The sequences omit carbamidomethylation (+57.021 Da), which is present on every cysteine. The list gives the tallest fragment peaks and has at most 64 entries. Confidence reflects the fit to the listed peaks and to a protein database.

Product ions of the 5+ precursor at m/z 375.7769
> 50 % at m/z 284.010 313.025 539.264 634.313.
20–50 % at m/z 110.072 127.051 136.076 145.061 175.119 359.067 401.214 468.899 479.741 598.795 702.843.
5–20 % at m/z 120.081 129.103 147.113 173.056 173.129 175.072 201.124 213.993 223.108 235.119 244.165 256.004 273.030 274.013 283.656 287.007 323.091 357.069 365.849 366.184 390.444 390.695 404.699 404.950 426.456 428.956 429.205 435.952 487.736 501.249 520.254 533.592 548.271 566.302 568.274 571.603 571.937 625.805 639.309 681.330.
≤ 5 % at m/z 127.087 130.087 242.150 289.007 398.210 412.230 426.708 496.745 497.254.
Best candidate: GDSGGPHATHYRGTWYL
Match confidence: firm
Mods: none
Elemental formula: C84H115N25O25
Matched intensity: 38%
From protein: Coagulation factor VII (F7, P08709)
Measured neutral mass: 1873.848 Da
Fragment matches: imm H (110.07); imm Y (136.08); a(2) (145.06); b(2) (173.06); y(8)^3 (365.85); y(8)^3 isotope (366.18); y(6)^2 (398.21); y(11)^3 (468.90); y(7)^2 (479.74); y(12)^3 (501.25); y(13)^3 (520.25); y(14)^3 (539.26); y(8)^2 (548.27); y(15)^3 (568.27); y(9)^2 (598.80); y(10)-NH3^2 (625.81); y(10)^2 (634.31); y(5) (639.31); y(11)^2 (702.84)

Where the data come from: organism=Homo sapiens. Fragmentation technique: HCD.